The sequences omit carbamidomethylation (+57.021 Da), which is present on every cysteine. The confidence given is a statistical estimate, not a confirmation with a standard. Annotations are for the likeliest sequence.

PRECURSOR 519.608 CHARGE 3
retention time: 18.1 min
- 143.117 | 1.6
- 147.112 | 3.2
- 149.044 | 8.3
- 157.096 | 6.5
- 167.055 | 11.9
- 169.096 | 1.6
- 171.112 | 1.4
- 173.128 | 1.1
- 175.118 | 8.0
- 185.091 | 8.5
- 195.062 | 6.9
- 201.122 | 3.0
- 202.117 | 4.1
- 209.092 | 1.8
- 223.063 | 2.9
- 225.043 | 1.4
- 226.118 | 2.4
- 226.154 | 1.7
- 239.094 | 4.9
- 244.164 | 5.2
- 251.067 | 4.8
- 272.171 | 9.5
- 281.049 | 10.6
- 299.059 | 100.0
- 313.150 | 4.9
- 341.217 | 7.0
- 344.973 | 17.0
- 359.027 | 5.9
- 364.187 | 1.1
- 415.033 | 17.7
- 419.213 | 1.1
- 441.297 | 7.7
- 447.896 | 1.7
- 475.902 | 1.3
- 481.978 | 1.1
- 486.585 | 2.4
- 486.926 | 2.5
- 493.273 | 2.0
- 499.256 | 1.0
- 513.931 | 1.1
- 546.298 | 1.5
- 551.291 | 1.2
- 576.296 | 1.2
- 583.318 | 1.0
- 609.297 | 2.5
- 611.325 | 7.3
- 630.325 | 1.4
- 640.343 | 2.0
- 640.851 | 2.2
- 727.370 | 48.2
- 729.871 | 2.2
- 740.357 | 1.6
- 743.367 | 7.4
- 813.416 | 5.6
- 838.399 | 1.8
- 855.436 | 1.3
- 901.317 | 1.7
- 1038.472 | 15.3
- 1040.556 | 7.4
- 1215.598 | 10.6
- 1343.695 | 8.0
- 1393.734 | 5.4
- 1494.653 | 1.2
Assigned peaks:
m/z 147.112: y1
m/z 244.164: y2
m/z 341.217: y3
m/z 171.112: y3++
m/z 493.273: y8++
m/z 1215.598: y10
m/z 1343.695: y11
m/z 486.585: y12+++
m/z 226.154: y2-H2O
m/z 727.370: y6-NH3
m/z 855.436: y7-NH3
m/z 1393.734: y12-CH4SO
m/z 513.931: precursor-NH3+++
Peptide matches:
1. VNKDDIQK(me)M(ox)NPPK, probability 0.85
Modifications: methylation on K8 and oxidation on M9; Backbone bonds with an ion: 7 of 12; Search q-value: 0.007

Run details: The biological source of the sample is Homo sapiens. Sample details: material: laser-microdissected glomeruli (FFPE kidney biopsy); clinical group: dense deposit disease. The proteins underwent trypsin digestion.